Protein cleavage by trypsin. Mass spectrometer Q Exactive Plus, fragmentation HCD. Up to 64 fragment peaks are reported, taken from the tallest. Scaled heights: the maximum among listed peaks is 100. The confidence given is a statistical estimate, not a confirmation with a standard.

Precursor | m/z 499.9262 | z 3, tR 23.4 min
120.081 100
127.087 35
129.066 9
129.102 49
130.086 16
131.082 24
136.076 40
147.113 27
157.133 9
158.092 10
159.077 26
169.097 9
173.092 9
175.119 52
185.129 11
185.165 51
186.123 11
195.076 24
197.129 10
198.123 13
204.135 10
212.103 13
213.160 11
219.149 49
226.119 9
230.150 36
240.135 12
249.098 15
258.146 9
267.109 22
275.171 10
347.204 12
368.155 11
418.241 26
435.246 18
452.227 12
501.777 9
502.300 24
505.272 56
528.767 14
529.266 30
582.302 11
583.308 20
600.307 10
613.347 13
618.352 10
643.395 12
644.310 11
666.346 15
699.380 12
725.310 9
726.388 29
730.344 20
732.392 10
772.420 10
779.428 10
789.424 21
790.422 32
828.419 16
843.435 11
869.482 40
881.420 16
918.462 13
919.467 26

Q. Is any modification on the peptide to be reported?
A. No modifications to list.

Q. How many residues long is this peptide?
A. A total of 14 residues.

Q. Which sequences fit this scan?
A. VLTEHEGNISATAR [99%]

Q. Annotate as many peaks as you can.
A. y1+ +R at 175.12 | y3+ +TA at 347.20 | y4+ +A at 418.24 | y5+ +S at 505.27 | y6+ +I at 618.35 | y7+ +N at 732.39 | y8+ +G at 789.42 | y9+ +E at 918.46 | b2+ +VL at 213.16 | y1-NH3+ at 158.09 | a2+ at 185.17 | int TEH at 368.16

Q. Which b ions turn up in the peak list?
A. b2.